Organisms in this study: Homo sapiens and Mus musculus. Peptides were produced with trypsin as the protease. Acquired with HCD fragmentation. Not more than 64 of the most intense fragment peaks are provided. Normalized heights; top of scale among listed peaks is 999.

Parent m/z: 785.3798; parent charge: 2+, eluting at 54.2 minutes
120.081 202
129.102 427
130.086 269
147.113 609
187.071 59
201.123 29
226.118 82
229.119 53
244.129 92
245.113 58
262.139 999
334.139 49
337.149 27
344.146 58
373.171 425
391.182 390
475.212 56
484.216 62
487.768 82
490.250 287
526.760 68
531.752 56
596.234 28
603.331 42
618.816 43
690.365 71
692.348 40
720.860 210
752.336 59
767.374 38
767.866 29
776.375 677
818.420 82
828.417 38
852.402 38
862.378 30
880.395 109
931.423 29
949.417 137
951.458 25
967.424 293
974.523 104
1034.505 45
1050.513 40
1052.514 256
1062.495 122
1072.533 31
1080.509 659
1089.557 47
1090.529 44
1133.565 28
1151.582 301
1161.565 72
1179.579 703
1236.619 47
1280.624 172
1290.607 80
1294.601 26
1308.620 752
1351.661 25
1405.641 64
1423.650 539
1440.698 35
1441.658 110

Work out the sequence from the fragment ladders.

The uncharged mass of the precursor at m/z 785.3798 (2+) is 1568.745 Da.

For the y series, read from the C-terminus and start from water plus a proton (19.018):
y1 147.113: +128.095 = K
y2 262.139: +115.026 = D
y3 391.182: +129.043 = E
y4 490.250: +99.068 = V
y5 603.331: +113.081 = L/I
y6 690.365: +87.034 = S
y? 818.420: +128.055 = perhaps Q, or A + G (order unknown)
y? 974.523: +156.103 = R
y? 1089.557: +115.034 = D
y? 1236.619: +147.062 = F
y? 1440.698: +204.079 = perhaps F + G (order unknown)
The last y ion falls 129.05 short of MH+, which corresponds to E

b-ion ladder, read starting at the N-terminus, from a single proton (1.007):
b? 187.071: +186.064 = perhaps W, or A + D, or E + G (order unknown)
b? 334.139: +147.068 = F
b? 596.234: +262.095 = perhaps D + F, or M + M (order unknown)
b? 752.336: +156.102 = R
b? 880.395: +128.059 = perhaps Q, or A + G (order unknown)
b? 967.424: +87.029 = S
b? 1080.509: +113.085 = L/I
b? 1179.579: +99.070 = V
b? 1308.620: +129.041 = E
b? 1423.650: +115.030 = D
Beyond the last b ion, up to the whole peptide (MH+, less water): 128.09 = K

The complement of y 1440.698 lies 57.01 from b 187.071: G

These singly charged ions give only part of the sequence: EGFFDR[128.059 Da]SLVEDK. Each L may be isoleucine.

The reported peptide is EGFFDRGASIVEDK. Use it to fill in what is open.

GA accounts for the 128.059 gap (calc. 128.059).
The peptide's calculated mass is 1568.747 Da.

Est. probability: 0.99
Fragment annotation:
m/z 262.139: y2
m/z 1308.620: b12
m/z 1179.579: b11
m/z 776.375: precursor-H2O++
m/z 1080.509: b10
m/z 147.113: y1
m/z 1423.650: b13
m/z 129.102: y1-H2O
m/z 373.171: y3-H2O
m/z 391.182: y3
m/z 1151.582: a11
m/z 967.424: b9
m/z 490.250: y4
m/z 130.086: y1-NH3
m/z 1052.514: a10
m/z 720.860: y13++
m/z 120.081: immonium F
m/z 1280.624: a12
m/z 949.417: b9-H2O
m/z 1062.495: b10-H2O
m/z 880.395: b8
m/z 974.523: y9
m/z 244.129: y2-H2O
m/z 487.768: y9++
m/z 818.420: y8
m/z 1290.607: b12-H2O
m/z 1161.565: b11-H2O
m/z 690.365: y6
m/z 1405.641: b13-H2O
m/z 484.216: b9++
m/z 752.336: b6
m/z 187.071: b2
m/z 344.146: int VED
m/z 245.113: y2-NH3
m/z 531.752: b10-H2O++
m/z 475.212: b9-H2O++
m/z 229.119: int VE
m/z 334.139: b3
m/z 1236.619: y11
m/z 1089.557: y10
m/z 618.816: y11++
m/z 603.331: y5
m/z 692.348: y12++
m/z 852.402: a8
m/z 1440.698: y13
m/z 1072.533: y10-NH3
m/z 862.378: b8-H2O
m/z 201.123: int SI
m/z 596.234: b5